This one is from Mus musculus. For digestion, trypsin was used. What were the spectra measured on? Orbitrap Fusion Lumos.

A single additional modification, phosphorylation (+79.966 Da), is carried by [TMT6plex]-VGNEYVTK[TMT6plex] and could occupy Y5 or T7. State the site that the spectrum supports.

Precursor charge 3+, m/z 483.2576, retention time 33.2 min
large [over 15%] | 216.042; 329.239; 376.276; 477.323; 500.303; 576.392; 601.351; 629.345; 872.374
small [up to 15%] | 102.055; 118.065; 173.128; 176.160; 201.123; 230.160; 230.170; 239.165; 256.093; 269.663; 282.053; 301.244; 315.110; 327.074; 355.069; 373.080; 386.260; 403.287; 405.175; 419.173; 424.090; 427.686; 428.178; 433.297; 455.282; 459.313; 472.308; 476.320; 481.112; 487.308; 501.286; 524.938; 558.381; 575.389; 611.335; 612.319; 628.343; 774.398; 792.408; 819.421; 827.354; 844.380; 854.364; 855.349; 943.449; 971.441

The signal assigned to y(2) at 477.323, y(3) at 576.392 and b(5) at 872.374 is compatible with Y5 and not with T7. Answer: Y5 ([TMT6plex]-VGNEY[Phospho]VTK[TMT6plex]).

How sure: 0.99
Marked peaks: 102.055 [E immonium], 173.128 [VT-CO internal], 201.123 [VT internal], 216.042 [Y(ph) immonium], 230.160 [y(2)-H2O²⁺], 230.170 [tag ion], 239.165 [y(2)²⁺], 301.244 [a(1)], 329.239 [b(1)], 355.069 [EY[Phospho]-H2O internal], 373.080 [EY[Phospho] internal], 376.276 [y(1)], 386.260 [b(2)], 459.313 [y(2)-H2O], 472.308 [a(3)], 477.323 [y(2)], 500.303 [b(3)], 558.381 [y(3)-H2O], 576.392 [y(3)], 601.351 [a(4)], 611.335 [b(4)-H2O], 612.319 [b(4)-NH3], 629.345 [b(4)], 819.421 [y(4)], 844.380 [a(5)], 854.364 [b(5)-H2O], 855.349 [b(5)-NH3], 872.374 [b(5)], 943.449 [a(6)], 971.441 [b(6)]